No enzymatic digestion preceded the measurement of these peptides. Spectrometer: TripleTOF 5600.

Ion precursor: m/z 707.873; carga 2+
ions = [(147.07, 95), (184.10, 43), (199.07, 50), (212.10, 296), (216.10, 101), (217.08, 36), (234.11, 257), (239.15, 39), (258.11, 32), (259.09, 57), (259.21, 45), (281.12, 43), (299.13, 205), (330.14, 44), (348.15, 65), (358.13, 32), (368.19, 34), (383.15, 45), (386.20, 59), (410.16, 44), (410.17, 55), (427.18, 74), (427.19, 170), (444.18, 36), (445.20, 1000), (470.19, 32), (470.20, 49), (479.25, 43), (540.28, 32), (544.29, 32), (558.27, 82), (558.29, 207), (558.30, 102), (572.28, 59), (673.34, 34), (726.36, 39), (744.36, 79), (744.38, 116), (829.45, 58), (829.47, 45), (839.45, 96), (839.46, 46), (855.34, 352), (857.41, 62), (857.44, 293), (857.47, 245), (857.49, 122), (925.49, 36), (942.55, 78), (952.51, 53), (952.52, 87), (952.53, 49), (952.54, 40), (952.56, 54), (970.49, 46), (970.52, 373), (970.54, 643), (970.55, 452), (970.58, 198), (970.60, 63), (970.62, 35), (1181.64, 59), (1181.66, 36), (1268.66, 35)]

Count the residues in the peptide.
12 amino acid residues.

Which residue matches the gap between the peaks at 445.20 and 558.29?
The spacing comes out at 113.09. That corresponds to leucine or isoleucine (L/I), residue mass 113.08.

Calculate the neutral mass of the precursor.
A neutral mass of 1413.731 Da follows from (m/z − 1.00728) × 2.

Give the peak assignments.
  147.07 y1
  184.10 internal PN-CO
  212.10 internal PN
  216.10 y2-H2O
  217.08 y2-NH3
  234.11 y2
  239.15 b2-H2O
  258.11 internal QE
  281.12 internal PNS-H2O
  299.13 internal PNS
  330.14 y3-H2O
  348.15 y3
  368.19 b3-H2O
  386.20 b3
  427.19 y4-H2O
  444.18 internal QEW
  445.20 y4
  540.28 y5-H2O
  544.29 a4
  558.29 y5
  572.28 b4
  673.34 b5
  726.36 b6-H2O
  744.36 b6
  829.45 a7
  839.45 b7-H2O
  857.44 b7
  942.55 a8
  952.52 b8-H2O
  970.54 b8
  1181.64 b10
  1268.66 b11

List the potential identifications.
KQEWTAIIPNSQ 99%

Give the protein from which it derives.
T-cell immunomodulatory protein (ITFG1, Q8TB96), residues 530 to 541.

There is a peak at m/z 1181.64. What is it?
Peak at m/z 1181.64, assigned b10: the first 10 residues (KQEWTAIIPN), charge 1+.

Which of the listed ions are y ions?
y1, y2, y3, y4 and y5.

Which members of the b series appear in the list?
b3, b4, b5, b6, b7, b8, b10 and b11.